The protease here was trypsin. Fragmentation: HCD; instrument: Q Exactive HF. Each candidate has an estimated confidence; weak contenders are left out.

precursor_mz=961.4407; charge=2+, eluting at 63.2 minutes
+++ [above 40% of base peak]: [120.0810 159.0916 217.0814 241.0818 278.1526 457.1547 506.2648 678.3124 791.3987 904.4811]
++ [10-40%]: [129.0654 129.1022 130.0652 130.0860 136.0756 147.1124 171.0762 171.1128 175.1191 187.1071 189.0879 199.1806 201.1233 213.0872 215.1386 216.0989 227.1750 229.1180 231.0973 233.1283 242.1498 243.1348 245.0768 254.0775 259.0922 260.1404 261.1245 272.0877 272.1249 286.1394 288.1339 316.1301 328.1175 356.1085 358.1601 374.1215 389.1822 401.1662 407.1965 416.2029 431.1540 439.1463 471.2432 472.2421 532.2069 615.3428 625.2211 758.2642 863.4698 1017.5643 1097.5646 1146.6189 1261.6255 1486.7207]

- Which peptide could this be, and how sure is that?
  EEDTWDELLIGDVEMK
Reliability: 0.99

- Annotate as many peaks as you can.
  678.3124 y6, 159.0916 Imm-W, 791.3987 y7, 278.1526 y2, 457.1547 b4-H2O, 506.2648 y4, 241.0818 b2-H2O, 217.0814 internal DT, 904.4811 y8, 389.1822 y3-H2O, 129.1022 y1-H2O, 231.0973 a2, 147.1124 y1, 356.1085 b3-H2O, 358.1601 internal DEL, 243.1348 internal EL, 130.0860 y1-NH3, 1261.6255 y11, 401.1662 internal GDVE, 259.0922 b2, 227.1750 internal LL, 215.1386 internal EL-CO, 374.1215 b3, 407.1965 y3, 229.1180 internal VE, 199.1806 internal LL-CO, 286.1394 internal IGD, 1146.6189 y10, 189.0879 internal DT-CO, 201.1233 internal VE-CO, 532.2069 internal EDTW, 1017.5643 y9, 261.1245 y2-NH3, 245.0768 internal ED, 431.1540 internal WDE, 288.1339 internal TW, 758.2642 b6-H2O, 171.1128 internal IG, 272.1249 internal GDV, 471.2432 internal DELL, 260.1404 y2-H2O

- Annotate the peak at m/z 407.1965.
  Assignment for m/z 407.1965: y3, i.e. the last 3 residues (EMK), charge 1+.

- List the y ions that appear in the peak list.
  y1, y2, y3, y4, y6, y7, y8, y9, y10 and y11.

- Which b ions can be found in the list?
  b2 and b3.

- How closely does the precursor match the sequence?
  The mass error is +0.3 ppm, as the calculated m/z is 961.4404.